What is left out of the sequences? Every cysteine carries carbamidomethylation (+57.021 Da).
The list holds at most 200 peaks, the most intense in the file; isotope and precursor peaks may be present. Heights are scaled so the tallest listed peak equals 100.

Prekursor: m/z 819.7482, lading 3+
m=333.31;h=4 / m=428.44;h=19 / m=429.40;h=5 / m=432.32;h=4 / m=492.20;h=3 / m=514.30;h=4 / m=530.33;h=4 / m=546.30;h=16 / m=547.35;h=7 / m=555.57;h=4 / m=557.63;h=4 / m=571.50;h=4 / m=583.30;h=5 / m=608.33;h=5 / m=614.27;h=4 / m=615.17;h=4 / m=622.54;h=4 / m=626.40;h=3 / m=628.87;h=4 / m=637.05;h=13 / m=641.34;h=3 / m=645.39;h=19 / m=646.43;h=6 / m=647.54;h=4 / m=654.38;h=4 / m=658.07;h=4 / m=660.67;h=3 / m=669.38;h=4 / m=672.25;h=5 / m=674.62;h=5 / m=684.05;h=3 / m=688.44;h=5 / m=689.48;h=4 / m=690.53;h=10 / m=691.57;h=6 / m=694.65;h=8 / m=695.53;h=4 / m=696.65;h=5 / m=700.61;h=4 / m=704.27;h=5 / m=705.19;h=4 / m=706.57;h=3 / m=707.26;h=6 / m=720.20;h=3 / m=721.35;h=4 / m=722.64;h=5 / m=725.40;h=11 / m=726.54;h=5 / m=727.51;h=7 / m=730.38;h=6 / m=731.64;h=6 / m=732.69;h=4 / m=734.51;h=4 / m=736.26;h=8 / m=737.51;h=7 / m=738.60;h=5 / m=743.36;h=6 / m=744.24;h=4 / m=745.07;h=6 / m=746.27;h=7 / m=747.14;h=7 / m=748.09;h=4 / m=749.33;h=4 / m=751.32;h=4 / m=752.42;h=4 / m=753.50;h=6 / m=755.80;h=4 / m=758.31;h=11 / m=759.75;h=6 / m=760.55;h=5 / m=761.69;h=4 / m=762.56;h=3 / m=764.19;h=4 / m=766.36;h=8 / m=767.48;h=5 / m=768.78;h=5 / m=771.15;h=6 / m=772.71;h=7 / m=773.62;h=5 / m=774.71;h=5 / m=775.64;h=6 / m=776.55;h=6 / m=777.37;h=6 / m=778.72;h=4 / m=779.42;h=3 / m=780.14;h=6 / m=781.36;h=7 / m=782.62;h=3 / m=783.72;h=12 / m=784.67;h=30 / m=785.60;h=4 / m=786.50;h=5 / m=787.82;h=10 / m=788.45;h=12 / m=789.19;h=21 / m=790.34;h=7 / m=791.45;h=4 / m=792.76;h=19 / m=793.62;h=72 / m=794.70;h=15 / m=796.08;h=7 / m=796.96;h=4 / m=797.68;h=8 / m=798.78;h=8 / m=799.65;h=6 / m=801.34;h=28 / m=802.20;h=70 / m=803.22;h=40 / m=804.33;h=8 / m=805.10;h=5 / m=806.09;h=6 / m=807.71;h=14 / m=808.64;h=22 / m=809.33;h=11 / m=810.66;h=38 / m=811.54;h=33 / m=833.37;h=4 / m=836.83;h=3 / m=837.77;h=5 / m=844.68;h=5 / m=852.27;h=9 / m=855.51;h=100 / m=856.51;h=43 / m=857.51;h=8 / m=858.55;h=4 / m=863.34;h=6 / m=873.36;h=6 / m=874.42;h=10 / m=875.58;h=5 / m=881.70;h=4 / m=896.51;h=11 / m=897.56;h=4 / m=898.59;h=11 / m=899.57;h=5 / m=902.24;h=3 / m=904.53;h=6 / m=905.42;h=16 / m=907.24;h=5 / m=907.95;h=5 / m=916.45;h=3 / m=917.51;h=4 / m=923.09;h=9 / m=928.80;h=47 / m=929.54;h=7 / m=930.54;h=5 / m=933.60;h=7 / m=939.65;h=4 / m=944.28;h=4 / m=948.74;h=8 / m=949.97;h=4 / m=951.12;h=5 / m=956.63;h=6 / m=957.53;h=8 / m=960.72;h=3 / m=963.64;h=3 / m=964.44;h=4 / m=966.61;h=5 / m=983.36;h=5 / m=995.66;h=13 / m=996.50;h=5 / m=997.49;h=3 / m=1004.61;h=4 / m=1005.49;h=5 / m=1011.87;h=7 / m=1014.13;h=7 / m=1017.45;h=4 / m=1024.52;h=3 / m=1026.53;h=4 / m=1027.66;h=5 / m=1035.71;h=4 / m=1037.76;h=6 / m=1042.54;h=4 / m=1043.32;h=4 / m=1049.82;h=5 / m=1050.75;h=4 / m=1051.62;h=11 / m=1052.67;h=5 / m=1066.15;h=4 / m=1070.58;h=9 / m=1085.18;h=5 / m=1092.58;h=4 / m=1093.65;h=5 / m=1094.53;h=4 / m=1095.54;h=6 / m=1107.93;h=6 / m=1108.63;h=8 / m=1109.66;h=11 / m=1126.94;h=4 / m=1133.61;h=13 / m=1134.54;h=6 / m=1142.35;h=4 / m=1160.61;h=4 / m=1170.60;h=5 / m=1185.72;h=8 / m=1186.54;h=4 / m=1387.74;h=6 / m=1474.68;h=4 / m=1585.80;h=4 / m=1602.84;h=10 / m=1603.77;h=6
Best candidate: NKLPNESIVNYDSQPIVNAADR
How sure: 99%
Could also be: n/a
Monoisotopic mass: 2456.2296 Da; Error: -2.8 ppm; Bonds covered: 11 of 21; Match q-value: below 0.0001; Protein match: FAD synthase (A0A8W8NDP4); Taxon: Magallana gigas; Precursor neutral mass: 2456.223 Da; Order not fixed by the main ion series: N1-L3, P4-I8, P15-I16, A19-R22
Fragment annotation: 432.32 [y4] | 546.30 [y5] | 645.39 [y6] | 855.51 [y8] | 428.44 [y8^2] | 1070.58 [y10] | 1185.72 [y11] | 1051.62 [y19^2] | 896.51 [b8] | 995.66 [b9] | 1109.66 [b10] | 637.05 [b11^2] | 1387.74 [b12] | 1474.68 [b13] | 1602.84 [b14] | 802.20 [b14^2] | 766.36 [b7-NH3] | 547.35 [y5 M+1] | 646.43 [y6 M+1] | 767.48 [b7-NH3 M+1] | 856.51 [y8 M+1] | 897.56 [b8 M+1] | 996.50 [b9 M+1] | 1186.54 [y11 M+1] | 1603.77 [b14 M+1]

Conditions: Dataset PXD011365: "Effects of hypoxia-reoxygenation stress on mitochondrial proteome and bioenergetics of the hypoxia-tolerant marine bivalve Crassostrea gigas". Sampled organism(s): Magallana gigas. The proteins were cleaved with trypsin. Fragmentation used: CID. Low-resolution MS/MS; allow 0.5 m/z on fragment masses.